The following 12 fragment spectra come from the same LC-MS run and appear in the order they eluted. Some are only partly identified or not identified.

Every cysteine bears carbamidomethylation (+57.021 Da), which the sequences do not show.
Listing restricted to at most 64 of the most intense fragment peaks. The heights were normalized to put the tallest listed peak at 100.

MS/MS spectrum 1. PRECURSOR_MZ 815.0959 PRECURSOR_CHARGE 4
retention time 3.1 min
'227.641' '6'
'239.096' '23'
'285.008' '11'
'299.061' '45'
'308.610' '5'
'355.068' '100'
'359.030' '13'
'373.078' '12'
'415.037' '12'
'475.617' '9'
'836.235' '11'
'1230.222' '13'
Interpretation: no reliable match

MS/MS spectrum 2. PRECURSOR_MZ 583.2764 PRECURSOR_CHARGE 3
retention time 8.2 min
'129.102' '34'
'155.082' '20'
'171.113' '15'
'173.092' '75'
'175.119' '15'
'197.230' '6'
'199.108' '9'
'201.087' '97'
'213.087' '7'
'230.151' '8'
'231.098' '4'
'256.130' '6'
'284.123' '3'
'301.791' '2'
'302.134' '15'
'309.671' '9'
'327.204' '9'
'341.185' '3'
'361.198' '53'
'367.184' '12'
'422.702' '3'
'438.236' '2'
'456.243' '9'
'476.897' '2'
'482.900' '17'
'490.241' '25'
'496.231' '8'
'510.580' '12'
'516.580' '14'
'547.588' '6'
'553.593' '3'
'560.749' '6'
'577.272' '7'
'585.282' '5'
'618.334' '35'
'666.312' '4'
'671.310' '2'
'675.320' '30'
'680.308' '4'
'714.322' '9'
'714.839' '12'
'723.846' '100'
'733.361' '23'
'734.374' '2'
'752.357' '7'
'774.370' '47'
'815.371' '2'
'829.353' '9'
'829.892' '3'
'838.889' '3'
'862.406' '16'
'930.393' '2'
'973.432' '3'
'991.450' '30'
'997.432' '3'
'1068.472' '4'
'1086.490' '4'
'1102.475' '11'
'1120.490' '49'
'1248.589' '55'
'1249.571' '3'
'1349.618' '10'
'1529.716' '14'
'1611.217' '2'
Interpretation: not identified

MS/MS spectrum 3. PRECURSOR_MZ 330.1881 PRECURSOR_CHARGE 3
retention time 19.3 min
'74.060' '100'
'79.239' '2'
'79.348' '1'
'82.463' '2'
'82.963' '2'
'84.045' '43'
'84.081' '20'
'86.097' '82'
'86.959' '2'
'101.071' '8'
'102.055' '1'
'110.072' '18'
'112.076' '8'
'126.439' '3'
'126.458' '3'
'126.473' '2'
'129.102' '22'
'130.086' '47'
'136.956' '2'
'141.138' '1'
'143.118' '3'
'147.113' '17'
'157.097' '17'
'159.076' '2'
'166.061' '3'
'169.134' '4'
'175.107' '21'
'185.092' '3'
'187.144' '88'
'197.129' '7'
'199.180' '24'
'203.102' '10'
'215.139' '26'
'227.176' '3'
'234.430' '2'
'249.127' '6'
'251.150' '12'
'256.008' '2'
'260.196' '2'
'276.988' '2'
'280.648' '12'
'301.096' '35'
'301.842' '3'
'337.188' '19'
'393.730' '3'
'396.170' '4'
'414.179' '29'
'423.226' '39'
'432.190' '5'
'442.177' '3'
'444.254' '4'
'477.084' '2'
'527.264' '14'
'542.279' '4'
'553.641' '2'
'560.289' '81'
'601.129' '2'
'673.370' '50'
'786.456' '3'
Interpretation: unidentified

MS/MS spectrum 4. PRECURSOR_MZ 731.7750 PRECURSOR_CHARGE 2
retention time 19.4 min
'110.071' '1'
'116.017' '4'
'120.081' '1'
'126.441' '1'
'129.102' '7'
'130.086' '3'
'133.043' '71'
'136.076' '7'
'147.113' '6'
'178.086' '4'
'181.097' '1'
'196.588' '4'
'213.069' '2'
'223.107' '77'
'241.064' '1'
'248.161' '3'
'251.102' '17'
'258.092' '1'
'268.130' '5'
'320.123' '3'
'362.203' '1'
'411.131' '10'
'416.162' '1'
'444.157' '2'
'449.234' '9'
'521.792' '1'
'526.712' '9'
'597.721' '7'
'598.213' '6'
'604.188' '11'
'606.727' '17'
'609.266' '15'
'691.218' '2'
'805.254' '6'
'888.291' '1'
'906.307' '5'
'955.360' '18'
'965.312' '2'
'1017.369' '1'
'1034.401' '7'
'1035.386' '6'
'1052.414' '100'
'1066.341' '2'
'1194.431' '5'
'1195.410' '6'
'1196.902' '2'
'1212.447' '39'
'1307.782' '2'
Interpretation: no peptide assigned

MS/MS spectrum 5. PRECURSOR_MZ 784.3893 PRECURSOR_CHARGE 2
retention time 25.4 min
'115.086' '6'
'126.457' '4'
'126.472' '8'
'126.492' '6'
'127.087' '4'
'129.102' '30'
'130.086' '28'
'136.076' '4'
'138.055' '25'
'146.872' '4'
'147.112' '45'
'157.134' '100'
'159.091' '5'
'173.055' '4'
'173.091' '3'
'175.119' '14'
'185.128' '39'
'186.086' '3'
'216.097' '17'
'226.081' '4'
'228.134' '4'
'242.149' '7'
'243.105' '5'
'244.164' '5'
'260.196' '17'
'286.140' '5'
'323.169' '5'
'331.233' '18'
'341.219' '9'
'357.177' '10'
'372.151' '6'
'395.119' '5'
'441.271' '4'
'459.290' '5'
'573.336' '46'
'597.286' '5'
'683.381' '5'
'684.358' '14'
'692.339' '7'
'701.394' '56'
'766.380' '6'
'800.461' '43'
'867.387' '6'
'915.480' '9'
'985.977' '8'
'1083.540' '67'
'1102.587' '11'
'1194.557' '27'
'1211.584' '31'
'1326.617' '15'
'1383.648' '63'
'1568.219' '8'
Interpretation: no peptide assigned

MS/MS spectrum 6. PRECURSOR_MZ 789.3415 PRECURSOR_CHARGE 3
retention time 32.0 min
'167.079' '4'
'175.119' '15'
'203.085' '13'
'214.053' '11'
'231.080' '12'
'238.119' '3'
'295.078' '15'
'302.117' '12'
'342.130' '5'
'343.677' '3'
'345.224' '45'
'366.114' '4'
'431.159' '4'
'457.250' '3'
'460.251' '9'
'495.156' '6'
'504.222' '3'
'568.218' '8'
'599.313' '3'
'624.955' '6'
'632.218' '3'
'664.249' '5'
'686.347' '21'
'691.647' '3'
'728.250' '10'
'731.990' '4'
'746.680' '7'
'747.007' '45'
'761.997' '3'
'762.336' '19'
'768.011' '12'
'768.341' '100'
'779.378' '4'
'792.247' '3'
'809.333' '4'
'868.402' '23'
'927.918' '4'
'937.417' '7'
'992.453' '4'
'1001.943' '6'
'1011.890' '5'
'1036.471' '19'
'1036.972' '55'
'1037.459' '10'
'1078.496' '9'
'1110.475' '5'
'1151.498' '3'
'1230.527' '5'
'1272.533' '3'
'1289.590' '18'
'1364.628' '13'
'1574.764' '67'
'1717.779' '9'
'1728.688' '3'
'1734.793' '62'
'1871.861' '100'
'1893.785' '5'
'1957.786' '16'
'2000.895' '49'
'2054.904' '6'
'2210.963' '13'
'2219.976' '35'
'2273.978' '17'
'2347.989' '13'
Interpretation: none found

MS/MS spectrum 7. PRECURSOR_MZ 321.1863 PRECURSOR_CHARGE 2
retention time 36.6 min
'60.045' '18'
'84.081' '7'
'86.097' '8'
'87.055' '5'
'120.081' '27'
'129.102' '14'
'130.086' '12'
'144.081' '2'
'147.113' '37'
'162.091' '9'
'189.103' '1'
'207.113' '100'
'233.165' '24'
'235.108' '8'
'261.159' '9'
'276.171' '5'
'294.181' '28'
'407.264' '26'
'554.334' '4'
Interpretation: no peptide assigned

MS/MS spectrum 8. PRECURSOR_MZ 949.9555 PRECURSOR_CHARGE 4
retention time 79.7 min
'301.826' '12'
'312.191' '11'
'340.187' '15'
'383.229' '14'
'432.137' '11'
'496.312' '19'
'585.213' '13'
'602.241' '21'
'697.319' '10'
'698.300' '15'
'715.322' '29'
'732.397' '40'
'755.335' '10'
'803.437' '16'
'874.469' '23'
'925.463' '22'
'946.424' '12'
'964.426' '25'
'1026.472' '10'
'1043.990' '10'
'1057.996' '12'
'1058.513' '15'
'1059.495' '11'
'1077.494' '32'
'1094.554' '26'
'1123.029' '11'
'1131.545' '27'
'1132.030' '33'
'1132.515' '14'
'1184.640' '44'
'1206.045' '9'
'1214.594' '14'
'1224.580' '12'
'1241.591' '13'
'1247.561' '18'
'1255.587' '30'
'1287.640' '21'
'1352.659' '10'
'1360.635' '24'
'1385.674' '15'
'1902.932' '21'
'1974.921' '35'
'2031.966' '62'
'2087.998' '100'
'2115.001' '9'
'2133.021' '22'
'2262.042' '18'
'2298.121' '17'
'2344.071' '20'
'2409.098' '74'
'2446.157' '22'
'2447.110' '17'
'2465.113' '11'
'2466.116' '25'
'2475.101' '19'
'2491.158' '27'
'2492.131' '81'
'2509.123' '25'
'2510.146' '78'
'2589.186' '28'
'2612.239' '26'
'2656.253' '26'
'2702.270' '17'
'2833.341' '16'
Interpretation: unknown
A peptide near this m/z would explain some peaks: MLDNKDEVLTTMAGSFGYAAPEVM(ox)LK/3 at m/z 949.79, with y6+ 732.397, y7+ 803.437, y8+ 874.469, b9+ 1058.513, y10+ 1094.554, y13+ 1385.674, y18+ 1902.932

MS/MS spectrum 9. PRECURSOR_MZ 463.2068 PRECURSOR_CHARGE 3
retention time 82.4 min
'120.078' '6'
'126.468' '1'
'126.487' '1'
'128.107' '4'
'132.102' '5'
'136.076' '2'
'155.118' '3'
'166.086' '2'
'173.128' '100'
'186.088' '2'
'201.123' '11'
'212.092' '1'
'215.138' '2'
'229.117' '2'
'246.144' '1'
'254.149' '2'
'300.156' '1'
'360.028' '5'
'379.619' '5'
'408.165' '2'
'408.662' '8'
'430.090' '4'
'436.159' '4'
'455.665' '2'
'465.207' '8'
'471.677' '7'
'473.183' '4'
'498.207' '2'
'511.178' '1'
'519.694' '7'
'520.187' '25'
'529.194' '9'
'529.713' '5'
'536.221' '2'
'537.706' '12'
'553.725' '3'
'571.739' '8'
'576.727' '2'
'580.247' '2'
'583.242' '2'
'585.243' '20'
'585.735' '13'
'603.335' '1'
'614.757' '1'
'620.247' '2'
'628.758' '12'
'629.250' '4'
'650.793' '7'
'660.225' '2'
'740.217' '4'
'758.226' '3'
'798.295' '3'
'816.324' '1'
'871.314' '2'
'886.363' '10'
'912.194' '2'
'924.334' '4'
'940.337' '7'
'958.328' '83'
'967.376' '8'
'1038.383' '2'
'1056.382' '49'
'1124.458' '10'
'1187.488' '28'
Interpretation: FADM(ox)NFGEERR (30%); other (70%)
Assignments:
ion	m/z
immonium F	120.078
y9++	585.243

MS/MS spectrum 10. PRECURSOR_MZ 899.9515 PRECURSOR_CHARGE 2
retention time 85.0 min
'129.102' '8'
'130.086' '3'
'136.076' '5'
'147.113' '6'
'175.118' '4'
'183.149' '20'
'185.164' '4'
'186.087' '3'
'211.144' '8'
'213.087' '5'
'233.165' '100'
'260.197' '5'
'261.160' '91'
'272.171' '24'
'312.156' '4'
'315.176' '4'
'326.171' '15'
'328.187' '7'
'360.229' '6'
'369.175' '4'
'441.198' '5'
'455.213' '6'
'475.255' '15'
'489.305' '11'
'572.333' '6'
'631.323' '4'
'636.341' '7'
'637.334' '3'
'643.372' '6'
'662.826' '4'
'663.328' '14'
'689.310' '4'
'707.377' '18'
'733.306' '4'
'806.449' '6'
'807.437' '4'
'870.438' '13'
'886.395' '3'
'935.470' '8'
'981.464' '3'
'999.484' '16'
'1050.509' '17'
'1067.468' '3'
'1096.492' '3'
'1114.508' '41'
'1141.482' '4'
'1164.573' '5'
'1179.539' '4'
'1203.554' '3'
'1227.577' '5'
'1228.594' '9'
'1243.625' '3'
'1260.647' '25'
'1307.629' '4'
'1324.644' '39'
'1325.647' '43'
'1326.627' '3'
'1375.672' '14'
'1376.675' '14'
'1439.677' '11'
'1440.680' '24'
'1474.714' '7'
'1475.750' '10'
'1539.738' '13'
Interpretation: no reliable match

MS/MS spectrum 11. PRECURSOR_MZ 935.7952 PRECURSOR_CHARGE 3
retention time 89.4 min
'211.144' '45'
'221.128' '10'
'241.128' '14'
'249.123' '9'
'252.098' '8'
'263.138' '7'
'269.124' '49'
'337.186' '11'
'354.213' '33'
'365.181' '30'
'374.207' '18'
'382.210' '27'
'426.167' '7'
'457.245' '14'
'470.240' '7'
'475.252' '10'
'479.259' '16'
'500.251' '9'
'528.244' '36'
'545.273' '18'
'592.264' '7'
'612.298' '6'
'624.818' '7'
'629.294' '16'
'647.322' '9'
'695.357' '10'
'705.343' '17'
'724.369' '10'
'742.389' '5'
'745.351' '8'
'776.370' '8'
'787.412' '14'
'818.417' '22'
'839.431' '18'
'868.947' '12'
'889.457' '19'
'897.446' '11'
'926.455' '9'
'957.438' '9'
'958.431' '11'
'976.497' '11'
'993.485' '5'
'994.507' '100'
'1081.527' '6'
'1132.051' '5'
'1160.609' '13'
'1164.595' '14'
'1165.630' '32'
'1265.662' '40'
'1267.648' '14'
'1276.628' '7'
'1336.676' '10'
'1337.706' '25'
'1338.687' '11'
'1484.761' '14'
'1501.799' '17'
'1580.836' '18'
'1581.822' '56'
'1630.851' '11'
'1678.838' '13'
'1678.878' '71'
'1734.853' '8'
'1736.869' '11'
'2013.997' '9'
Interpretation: none found

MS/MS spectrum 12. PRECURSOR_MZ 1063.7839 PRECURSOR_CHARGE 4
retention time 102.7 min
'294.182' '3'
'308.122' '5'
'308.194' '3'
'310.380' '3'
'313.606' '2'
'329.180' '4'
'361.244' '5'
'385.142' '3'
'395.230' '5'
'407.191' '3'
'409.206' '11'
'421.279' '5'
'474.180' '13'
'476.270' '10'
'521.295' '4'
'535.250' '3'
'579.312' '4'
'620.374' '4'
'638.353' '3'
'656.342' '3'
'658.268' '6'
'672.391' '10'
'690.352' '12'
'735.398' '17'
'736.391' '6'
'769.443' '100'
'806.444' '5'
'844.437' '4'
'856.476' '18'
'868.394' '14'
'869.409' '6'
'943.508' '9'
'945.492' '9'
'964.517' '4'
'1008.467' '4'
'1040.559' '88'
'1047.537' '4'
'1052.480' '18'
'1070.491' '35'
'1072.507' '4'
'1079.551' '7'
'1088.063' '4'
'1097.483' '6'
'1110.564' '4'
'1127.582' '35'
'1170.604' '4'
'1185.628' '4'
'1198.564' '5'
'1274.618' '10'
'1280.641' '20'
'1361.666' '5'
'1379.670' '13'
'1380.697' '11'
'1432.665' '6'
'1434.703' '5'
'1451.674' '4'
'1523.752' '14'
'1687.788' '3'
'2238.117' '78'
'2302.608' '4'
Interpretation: unassigned

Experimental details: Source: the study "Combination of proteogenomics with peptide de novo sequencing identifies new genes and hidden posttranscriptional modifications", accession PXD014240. Organism(s): Sordaria macrospora. The sample: strain: R19027 (wild type); genotype: wild type; genome: PRJNA391581; material: mycelium; time: 7 days; medium: BMM liquid medium; method: trypsin digestion, pH 8. Cleaved with trypsin.